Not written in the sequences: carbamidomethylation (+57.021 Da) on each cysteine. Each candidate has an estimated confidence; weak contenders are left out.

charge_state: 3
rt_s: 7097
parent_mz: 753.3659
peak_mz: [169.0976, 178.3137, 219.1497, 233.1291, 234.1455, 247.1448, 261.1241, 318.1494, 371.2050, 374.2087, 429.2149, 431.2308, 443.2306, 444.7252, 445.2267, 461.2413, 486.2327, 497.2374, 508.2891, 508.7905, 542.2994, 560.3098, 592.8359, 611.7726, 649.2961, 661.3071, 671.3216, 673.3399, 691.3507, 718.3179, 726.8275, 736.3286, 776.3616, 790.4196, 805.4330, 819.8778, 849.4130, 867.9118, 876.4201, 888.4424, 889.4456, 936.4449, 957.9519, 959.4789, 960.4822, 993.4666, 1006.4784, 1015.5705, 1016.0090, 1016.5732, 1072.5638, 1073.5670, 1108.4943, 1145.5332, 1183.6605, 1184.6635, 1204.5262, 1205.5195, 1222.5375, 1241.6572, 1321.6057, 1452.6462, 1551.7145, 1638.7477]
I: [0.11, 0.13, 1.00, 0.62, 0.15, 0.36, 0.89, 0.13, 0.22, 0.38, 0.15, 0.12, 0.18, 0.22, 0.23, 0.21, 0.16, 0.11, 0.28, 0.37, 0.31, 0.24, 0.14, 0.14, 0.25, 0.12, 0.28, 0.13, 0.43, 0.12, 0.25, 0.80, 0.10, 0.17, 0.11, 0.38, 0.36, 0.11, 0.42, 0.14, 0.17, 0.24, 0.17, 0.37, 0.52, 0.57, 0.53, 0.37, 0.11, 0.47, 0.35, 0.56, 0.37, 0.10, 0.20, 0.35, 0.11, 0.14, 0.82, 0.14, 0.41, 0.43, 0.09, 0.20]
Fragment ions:
234.1455 → y2 +SK
371.2050 → y3 +H
486.2327 → y4 +D
649.2961 → y5 +Y
736.3286 → y6 +S
849.4130 → y7 +L
936.4449 → y8 +S
993.4666 → y9 +G
497.2374 → y9++
1108.4943 → y10 +N[+0.9840]
1222.5375 → y11 +N
611.7726 → y11++
1321.6057 → y12 +V
661.3071 → y12++
1452.6462 → y13 +M
726.8275 → y13++
1551.7145 → y14 +V
776.3616 → y14++
1638.7477 → y15 +S
819.8778 → y15++
876.4201 → y16++ +I
957.9519 → y17++ +Y
1006.4784 → y18++ +P
671.3216 → y18+++
247.1448 → b2 +VF
718.3179 → y6-H2O
1204.5262 → y11-H2O
1205.5195 → y11-NH3
867.9118 → y16-NH3++
219.1497 → a2
233.1291 → internal PY-CO
261.1241 → internal PY
318.1494 → internal SVM
374.2087 → internal PYI
431.2308 → internal ISVM
461.2413 → internal PYIS
560.3098 → internal PYISV
691.3507 → internal PYISVM
Putative peptide: VFPYISVMVNN[+0.9840]GSLSYDHSK, near certain, 99%
Mods: deamidation on N11
Theoretical neutral mass: 2257.0725 Da
Precursor mass error: +1.5 ppm
Bond coverage: 17 of 19
Source protein: Vesicular integral-membrane protein VIP36 (LMAN2, Q12907)
Protein positions: 173-192
Species: Homo sapiens
Observed mass: 2257.076 Da
Order not shown by the fragments: V1-F2, S19-K20

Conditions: Sample origin: Homo sapiens. Conditions of this sample: method: Orbitrap Fusion Lumos, trypsin digest, EThcD. Digested with trypsin. Acquired with HCD fragmentation.